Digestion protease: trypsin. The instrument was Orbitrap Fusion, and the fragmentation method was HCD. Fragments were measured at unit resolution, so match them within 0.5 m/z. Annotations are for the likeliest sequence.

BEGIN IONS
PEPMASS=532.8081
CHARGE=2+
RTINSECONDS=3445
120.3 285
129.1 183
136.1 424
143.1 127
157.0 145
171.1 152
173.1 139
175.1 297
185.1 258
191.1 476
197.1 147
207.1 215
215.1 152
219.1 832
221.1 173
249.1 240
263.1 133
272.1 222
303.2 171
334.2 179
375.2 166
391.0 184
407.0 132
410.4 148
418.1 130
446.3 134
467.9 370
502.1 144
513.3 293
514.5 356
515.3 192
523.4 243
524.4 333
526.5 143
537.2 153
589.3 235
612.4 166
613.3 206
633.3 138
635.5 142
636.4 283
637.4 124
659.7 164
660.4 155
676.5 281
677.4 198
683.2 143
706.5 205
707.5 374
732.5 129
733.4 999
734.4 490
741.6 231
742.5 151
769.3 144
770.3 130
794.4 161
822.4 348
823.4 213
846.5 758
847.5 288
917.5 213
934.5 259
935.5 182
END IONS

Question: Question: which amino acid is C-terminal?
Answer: Arginine (R)

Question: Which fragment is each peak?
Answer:
175.1: y1
375.2: y3
589.3: y5
676.5: y6
733.4: y7
846.5: y8
917.5: y9
219.1: b2
191.1: a2
734.4: y7 isotope
847.5: y8 isotope

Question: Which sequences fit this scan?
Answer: FALGSTITVR 99%

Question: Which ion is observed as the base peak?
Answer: The ion y7 gives the peak at m/z 733.4; it corresponds to the last 7 residues (GSTITVR), charge 1+.

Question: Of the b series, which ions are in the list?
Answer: b2.

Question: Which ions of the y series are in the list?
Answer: y1, y3, y5, y6, y7, y8 and y9.

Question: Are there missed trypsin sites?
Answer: Missed cleavages: none.